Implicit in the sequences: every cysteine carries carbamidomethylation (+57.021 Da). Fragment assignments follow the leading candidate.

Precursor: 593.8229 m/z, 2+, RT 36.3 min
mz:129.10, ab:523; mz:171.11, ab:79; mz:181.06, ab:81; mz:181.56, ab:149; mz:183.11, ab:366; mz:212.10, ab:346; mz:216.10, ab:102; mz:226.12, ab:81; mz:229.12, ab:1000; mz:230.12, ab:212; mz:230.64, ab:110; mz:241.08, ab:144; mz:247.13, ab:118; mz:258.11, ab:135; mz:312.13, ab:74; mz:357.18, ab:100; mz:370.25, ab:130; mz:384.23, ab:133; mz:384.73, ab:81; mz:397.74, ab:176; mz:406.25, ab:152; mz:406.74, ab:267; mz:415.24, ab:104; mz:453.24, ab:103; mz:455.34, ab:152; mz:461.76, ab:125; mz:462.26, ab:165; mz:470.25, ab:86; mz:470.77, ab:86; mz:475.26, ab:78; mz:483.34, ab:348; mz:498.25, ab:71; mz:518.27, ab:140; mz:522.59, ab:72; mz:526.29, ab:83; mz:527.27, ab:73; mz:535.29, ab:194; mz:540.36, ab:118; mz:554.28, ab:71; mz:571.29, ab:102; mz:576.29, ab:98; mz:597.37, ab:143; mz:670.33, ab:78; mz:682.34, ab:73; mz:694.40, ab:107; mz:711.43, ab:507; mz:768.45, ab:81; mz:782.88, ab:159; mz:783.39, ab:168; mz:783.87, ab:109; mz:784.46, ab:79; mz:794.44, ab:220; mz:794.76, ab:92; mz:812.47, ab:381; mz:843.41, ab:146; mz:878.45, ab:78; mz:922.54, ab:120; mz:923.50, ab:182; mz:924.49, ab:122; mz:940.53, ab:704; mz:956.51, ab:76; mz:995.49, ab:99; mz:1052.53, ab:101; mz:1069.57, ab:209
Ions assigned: 171.11 LG internal, 229.12 y2-H2O, 230.12 TQ internal, 247.13 y2, 258.11 QE internal, 357.18 y3-H2O, 370.25 b4, 397.74 b9-H2O^2+, 406.74 b9^2+, 455.34 a5, 461.76 b10-H2O^2+, 462.26 b10-NH3^2+, 470.77 b10^2+, 483.34 b5, 526.29 b11-H2O^2+, 535.29 b11^2+, 540.36 b6, 597.37 b7, 694.40 b8-NH3, 711.43 b8, 812.47 b9, 923.50 b10-NH3, 940.53 b10, 1069.57 b11
Match: KLGALGGNTQEV (99%)
Modified residues: none
Chemical formula: C50H87N15O18
Theoretical neutral mass: 1185.6354 Da
Mass error: -3.5 ppm
Protein's organism: Homo sapiens
Precursor neutral mass: 1185.631 Da
Residues the ladder does not order: K1-A4

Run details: In terms of species, the sample is from Homo sapiens. The peptides went into the measurement without being digested by a protease. Instrument = Orbitrap Eclipse; fragmentation = HCD.